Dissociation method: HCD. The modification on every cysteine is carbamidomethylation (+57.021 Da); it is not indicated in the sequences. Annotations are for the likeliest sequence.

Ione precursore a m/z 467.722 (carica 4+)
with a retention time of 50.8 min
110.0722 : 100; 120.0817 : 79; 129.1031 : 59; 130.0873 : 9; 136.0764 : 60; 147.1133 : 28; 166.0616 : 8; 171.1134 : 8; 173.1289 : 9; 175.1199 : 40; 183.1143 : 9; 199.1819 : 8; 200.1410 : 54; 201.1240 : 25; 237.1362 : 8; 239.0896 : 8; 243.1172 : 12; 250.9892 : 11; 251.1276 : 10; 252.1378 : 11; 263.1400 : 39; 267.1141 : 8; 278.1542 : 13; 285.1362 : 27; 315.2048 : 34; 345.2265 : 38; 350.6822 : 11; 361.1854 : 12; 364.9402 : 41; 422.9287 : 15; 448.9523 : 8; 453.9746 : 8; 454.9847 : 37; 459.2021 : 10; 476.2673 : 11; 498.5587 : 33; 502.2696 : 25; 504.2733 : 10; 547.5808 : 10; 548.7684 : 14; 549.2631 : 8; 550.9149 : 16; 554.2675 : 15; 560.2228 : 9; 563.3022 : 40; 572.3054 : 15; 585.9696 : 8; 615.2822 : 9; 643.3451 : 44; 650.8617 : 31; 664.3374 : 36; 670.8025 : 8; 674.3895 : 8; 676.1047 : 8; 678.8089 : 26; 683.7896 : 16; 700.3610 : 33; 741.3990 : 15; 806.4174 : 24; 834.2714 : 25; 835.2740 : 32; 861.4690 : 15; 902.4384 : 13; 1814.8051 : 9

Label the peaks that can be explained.
110.0722 immonium H | 120.0817 immonium F | 175.1199 y1 | 200.1410 a2 | 345.2265 y3 | 350.6822 y6^2 | 476.2673 y4 | 498.5587 y13^3 | 547.5808 y14^3 | 548.7684 y10^2 | 563.3022 y5 | 678.8089 y12^2 | 700.3610 y6 | 902.4384 y8

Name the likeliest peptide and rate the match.
  NLFHEMGHAMHSMLGR (0.99)